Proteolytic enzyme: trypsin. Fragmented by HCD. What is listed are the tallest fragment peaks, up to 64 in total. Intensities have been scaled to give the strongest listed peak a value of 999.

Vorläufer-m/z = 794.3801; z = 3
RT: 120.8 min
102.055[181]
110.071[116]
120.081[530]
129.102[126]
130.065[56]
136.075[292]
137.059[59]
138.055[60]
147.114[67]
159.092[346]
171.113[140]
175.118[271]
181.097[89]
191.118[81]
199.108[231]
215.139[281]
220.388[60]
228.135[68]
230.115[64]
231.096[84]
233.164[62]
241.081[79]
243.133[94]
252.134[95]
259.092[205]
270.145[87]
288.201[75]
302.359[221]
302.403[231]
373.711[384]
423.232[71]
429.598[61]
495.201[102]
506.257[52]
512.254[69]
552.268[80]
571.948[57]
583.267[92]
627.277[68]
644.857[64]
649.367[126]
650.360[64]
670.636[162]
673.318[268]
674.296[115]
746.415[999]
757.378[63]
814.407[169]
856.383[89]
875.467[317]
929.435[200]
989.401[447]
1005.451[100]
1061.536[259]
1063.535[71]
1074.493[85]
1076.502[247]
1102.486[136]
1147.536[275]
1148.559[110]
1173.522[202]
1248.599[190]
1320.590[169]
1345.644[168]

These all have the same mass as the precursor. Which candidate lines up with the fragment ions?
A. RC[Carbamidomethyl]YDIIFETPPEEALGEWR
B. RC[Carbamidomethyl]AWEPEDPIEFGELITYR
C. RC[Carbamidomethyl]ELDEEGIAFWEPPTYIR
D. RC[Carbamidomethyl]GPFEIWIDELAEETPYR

C
In terms of matched b and y ions, the counts are 2 for A, 1 for B, 13 for C and 1 for D.

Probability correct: 0.99
Peak assignments: 102.055 imm. E | 120.081 imm. F | 136.075 imm. Y | 159.092 imm. W | 171.113 int GI | 175.118 y(1) | 181.097 int PT-H2O | 199.108 int PT | 215.139 int EL-CO | 231.096 int EE-CO | 241.081 int EE-H2O | 243.133 int EL | 259.092 int EE | 288.201 y(2) | 373.711 y(6) 2+ | 495.201 b(8) 2+ | 649.367 y(5) | 650.360 y(5) isotope | 674.296 b(5) | 746.415 y(6) | 875.467 y(7) | 989.401 b(8) | 1061.536 y(8) | 1074.493 a(9) | 1102.486 b(9) | 1173.522 b(10) | 1320.590 b(11)